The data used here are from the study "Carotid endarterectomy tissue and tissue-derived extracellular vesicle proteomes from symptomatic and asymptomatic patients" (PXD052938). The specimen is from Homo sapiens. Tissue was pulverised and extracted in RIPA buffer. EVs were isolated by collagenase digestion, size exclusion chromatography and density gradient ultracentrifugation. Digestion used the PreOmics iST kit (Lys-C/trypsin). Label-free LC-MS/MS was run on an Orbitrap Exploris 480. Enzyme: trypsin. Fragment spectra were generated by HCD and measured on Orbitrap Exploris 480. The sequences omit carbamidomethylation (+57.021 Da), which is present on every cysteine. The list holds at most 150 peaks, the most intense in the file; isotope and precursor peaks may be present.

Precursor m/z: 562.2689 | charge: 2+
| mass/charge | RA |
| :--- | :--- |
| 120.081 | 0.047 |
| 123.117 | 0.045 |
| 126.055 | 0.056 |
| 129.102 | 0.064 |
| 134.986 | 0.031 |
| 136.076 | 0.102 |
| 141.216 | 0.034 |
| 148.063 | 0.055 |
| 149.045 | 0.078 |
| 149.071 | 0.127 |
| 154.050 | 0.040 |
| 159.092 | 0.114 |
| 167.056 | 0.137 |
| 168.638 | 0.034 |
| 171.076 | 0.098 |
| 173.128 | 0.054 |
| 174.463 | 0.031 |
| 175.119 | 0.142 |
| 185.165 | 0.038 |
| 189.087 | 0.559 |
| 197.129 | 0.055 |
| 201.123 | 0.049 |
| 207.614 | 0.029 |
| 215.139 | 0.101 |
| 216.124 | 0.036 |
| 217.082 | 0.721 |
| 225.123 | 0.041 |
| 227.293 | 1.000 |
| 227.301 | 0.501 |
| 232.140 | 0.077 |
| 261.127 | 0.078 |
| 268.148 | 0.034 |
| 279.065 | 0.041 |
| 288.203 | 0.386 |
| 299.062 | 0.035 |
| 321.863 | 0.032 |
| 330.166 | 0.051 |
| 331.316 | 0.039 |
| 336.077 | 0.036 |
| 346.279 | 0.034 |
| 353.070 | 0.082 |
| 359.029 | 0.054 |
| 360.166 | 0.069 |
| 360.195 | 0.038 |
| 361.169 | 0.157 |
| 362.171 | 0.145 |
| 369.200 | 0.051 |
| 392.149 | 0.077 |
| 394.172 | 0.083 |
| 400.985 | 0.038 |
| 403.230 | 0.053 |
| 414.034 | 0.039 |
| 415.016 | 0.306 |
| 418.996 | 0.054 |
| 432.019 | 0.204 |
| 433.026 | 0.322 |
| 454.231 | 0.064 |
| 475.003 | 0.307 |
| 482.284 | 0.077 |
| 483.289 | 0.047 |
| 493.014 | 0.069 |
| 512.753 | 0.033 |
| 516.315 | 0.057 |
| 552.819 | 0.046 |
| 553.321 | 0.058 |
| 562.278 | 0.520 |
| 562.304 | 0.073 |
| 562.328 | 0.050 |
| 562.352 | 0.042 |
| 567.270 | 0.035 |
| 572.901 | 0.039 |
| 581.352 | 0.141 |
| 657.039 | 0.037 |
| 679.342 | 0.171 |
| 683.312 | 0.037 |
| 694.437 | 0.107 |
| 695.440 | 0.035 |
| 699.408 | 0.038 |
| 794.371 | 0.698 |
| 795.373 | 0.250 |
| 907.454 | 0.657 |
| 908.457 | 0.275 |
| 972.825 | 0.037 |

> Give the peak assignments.
- y1, 175.119
- a2, 189.087
- b2, 217.082
- y2, 288.203
- b3, 330.166
- int(LDM[Dioxidation]), 392.149
- y3, 403.230
- y7 2+, 454.231
- y4, 516.315
- y5, 679.342
- y6, 794.371
- y6 isotope, 795.373
- y7, 907.454
- y7 isotope, 908.457

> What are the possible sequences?
SELDM[Dioxidation]LDIR - highly likely

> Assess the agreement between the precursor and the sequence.
m/z calculated: 562.2686. Resulting error: +0.5 ppm.

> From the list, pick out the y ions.
y1, y2, y3, y4, y5, y6 and y7.

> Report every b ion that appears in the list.
b2 and b3.